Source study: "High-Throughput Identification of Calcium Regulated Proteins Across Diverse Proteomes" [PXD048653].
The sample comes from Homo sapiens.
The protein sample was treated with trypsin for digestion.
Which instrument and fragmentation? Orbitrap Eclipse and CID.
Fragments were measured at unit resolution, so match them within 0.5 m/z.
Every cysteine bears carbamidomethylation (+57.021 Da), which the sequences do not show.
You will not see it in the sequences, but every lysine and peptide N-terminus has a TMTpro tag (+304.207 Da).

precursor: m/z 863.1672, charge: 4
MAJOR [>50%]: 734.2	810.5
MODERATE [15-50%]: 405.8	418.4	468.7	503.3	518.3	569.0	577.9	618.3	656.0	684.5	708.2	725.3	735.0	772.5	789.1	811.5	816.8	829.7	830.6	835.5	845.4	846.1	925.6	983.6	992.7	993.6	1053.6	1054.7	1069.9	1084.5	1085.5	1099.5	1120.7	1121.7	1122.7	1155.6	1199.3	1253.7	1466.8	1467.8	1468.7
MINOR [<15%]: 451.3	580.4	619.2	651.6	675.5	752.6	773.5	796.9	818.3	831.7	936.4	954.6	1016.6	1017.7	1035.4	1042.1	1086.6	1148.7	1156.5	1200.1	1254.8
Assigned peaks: y4 (503.3); y7 +PPI (810.5); y7 2+ (405.8); y9 +CN (1084.5); y11 2+ +PE (656.0); y17 2+ (992.7); y19 2+ +NV (1099.5); y20 2+ +V (1148.7); y21 2+ +T (1199.3); b7 (954.6); b8 +V (1053.6); b10 +TV (1253.7); b12 +NV (1466.8); b12 2+ (734.2); b6-H2O (835.5); y12 2+ or b11 2+ (684.5); y18 2+ or b17 2+ (1042.1); y7 M+1 (811.5); b8 M+1 (1054.7); y9 M+1 (1085.5); b10 M+1 (1254.8); b12 M+1 (1467.8)
ID: SAMSTATVTVNVEDQDEGPECNPPIQTVR
Estimated confidence: 90%
Lower-ranked matches: none close
Theoretical neutral mass: 3448.6411 Da; Mass error: -0.4 ppm; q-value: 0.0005; Protein: Desmocollin-2 (DSC2, Q02487); Measured neutral mass: 3448.640 Da; Order taken from the database: S1-T7, N11-V12, E13-G18, P19-E20, C21-N22, P23-I25, Q26-R29